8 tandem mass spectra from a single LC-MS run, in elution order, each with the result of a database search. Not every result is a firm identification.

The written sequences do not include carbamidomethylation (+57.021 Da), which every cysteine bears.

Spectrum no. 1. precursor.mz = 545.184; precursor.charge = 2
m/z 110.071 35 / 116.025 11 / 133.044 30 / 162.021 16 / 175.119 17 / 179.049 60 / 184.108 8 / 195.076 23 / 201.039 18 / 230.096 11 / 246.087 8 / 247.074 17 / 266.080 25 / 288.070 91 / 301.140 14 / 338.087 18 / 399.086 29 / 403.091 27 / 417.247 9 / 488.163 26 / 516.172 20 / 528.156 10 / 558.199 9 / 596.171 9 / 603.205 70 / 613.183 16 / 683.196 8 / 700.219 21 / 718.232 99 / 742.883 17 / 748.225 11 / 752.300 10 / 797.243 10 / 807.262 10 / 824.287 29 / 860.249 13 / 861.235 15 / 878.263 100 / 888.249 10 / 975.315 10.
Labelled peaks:
Imm-C(cam) 133.044
y1 179.049
a2 184.108
b2-NH3 195.076
y2 266.080
y3 403.091
y4 516.172
y5 603.205
y6-H2O 700.219
y6 718.232
b7-NH3 807.262
b7 824.287
y7-H2O 860.249
y7 878.263
y8 975.315
Peptide call: NPCDSLDSC, carrying a sodium ion in place of a proton (+21.982 Da) at an undetermined site 0.90

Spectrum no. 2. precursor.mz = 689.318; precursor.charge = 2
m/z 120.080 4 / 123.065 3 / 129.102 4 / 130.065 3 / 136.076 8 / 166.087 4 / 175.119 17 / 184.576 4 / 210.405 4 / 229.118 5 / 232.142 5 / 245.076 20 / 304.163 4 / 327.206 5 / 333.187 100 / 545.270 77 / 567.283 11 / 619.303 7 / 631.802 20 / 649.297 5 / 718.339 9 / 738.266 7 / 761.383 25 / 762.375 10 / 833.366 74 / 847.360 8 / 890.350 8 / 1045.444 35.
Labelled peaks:
y1 175.119
y2 232.142
b2 245.076
y3 333.187
y5 545.270
y10(2+) 567.283
y11(2+) 631.802
b7 833.366
b9 1045.444
Peptide call: DELLPQDPDTGR plus a sodium ion in place of a proton (+21.982 Da), site not determined 0.90

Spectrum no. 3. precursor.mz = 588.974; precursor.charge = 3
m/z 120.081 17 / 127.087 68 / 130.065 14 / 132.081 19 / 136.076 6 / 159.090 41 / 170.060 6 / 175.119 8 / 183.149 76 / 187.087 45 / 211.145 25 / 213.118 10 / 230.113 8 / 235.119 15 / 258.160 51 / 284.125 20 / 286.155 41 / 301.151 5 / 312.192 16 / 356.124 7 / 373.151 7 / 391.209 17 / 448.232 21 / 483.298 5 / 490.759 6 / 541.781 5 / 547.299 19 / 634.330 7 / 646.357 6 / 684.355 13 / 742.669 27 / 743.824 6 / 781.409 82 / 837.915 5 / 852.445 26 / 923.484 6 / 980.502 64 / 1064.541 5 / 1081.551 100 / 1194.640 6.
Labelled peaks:
Imm-W 159.090
y1 175.119
internal PI-CO 183.149
internal PI 211.145
internal TGA 230.113
internal PH 235.119
a2 258.160
internal ADP 284.125
b2 286.155
internal TGAA 301.151
internal PIT 312.192
internal WAD 373.151
y6(2+) 391.209
y3 448.232
y9(2+) 490.759
y4 547.299
y12(2+) 646.357
y5 684.355
y6 781.409
y7 852.445
y8 923.484
y9 980.502
y10-NH3 1064.541
y10 1081.551
y11 1194.640
Peptide call: VWADPITGAAPHVWSR isolated at M+2 0.99

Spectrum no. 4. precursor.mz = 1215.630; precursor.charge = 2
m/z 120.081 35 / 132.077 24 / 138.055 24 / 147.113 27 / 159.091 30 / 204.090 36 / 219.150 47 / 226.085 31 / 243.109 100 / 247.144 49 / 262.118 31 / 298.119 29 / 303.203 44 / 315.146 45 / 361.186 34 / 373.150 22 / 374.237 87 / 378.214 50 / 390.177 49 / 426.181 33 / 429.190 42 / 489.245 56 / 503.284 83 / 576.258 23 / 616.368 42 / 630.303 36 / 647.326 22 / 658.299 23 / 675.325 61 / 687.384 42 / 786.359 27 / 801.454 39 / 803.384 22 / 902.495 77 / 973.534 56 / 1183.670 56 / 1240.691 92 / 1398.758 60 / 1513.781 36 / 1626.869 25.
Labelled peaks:
Imm-F 120.081
y1 147.113
Imm-W 159.091
a2 219.150
internal NQ 243.109
b2 247.144
internal FN 262.118
y3 303.203
internal QW 315.146
b3 361.186
y4 374.237
internal FNQ 390.177
internal NQW 429.190
b4 489.245
y5 503.284
internal FNQW 576.258
y6 616.368
b5-NH3 658.299
b5 675.325
b6-NH3 786.359
y8 801.454
b6 803.384
y9 902.495
y10 973.534
y12 1183.670
y13 1240.691
y15 1398.758
y16 1513.781
y17 1626.869
Peptide call: VFNQWQLDGTGPLATNAIEAGVK isolated at M+1 0.99

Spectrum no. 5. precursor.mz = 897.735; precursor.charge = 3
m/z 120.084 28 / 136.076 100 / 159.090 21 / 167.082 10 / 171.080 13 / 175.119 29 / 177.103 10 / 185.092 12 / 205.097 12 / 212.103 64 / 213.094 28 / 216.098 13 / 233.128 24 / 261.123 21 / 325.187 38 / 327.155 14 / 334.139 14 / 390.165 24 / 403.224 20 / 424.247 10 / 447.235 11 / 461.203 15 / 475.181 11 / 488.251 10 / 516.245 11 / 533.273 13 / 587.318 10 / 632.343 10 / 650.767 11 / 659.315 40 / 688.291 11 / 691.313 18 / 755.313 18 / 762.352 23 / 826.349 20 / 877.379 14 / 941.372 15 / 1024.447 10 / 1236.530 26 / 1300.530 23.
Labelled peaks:
Imm-Y 136.076
y1 175.119
a2 177.103
b2 205.097
internal FDA 334.139
internal PYE 390.165
internal PYEA 461.203
internal PDFD 475.181
b5-NH3 516.245
b5 533.273
b6 632.343
y11(2+) 650.767
y6-CH4SO 691.313
y6 755.313
y7-CH4SO 762.352
y7 826.349
y8-CH4SO 877.379
y8 941.372
y9-CH4SO 1024.447
y11-CH4SO 1236.530
y11 1300.530
Peptide call: GFTNIVSPNPYEAPDFDAGFM[Oxidation]NDR isolated at M+1 0.90

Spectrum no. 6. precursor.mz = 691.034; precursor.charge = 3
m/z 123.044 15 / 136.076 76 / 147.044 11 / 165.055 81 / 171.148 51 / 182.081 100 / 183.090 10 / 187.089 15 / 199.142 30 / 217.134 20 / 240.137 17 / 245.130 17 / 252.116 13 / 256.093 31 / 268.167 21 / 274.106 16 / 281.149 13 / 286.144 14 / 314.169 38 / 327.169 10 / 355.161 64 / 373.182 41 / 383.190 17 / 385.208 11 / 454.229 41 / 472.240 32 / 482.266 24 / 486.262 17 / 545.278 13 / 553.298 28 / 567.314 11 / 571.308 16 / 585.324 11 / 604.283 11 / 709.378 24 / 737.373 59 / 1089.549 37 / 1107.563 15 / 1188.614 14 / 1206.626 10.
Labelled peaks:
Imm-Y 136.076
a2 171.148
y1 182.081
b2 199.142
internal DAS-H2O 256.093
internal DAS 274.106
y2 281.149
b3 314.169
b4 385.208
b5-H2O 454.229
b5 472.240
b6-H2O 553.298
b6 571.308
Peptide call: VVDASVIPFQLGGHPTATVY 0.90

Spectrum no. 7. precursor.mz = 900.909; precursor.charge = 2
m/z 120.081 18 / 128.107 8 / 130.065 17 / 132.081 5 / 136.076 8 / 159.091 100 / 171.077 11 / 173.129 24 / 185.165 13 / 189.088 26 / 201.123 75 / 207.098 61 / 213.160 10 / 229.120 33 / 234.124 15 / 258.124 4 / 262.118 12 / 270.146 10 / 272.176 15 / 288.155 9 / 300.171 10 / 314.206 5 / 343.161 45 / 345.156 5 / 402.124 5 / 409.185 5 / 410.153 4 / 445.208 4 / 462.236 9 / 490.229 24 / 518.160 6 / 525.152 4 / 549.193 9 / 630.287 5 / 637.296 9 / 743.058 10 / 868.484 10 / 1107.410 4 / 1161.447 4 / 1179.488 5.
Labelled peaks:
Imm-F 120.081
Imm-W 159.091
internal IV-CO 185.165
y2-H2O 189.088
a2 201.123
y2 207.098
internal IV 213.160
b2 229.120
internal NF-CO 234.124
internal AW 258.124
internal NF 262.118
internal WI-CO 272.176
y3-H2O 288.155
internal WI 300.171
internal IVT 314.206
b3 343.161
internal SAW 345.156
internal NDGD 402.124
internal NFF 409.185
a4 462.236
b4 490.229
b5 637.296
Peptide call: DLNFFNDGDSAWIVTS 0.80

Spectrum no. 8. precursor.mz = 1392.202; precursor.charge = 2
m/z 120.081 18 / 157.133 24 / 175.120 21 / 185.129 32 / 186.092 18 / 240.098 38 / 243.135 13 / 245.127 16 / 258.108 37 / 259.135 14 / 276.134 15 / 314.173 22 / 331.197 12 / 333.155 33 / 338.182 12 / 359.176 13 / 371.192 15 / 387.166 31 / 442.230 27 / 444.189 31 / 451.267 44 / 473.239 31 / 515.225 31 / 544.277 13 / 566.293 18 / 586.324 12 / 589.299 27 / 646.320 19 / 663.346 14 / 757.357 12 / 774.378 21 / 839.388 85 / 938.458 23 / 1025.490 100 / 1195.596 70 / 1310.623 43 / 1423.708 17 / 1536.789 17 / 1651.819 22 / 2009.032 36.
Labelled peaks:
Imm-F 120.081
a2 157.133
y1 175.120
b2 185.129
internal EQ-H2O 240.098
internal LE 243.135
internal PF 245.127
internal EQ 258.108
internal QF 276.134
b3 314.173
internal QFG 333.155
y2 338.182
internal LEQ 371.192
b4 442.230
y3 451.267
internal PFID 473.239
y4 566.293
internal PFIDL 586.324
b5 589.299
b6 646.320
b7-NH3 757.357
b7 774.378
y7 839.388
y8 938.458
y9 1025.490
y11 1195.596
y12 1310.623
y13 1423.708
y14 1536.789
y15 1651.819
y18 2009.032
Peptide call: ALEQFGQPFIDLIDGISVGSEDLYR isolated at M+1 0.99

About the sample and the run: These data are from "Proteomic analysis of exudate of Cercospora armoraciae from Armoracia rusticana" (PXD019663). Sample origin: Cercospora armoraciae. This study characterises the proteins in droplet exudate produced by the horseradish leaf spot pathogen Cercospora armoraciae grown on potato dextrose agar, to explore the exudate's possible role in virulence. A single pooled exudate sample was analysed by shotgun proteomics, with no comparison groups. The protein sample was treated with trypsin for digestion. MS/MS acquired on Orbitrap Fusion Lumos.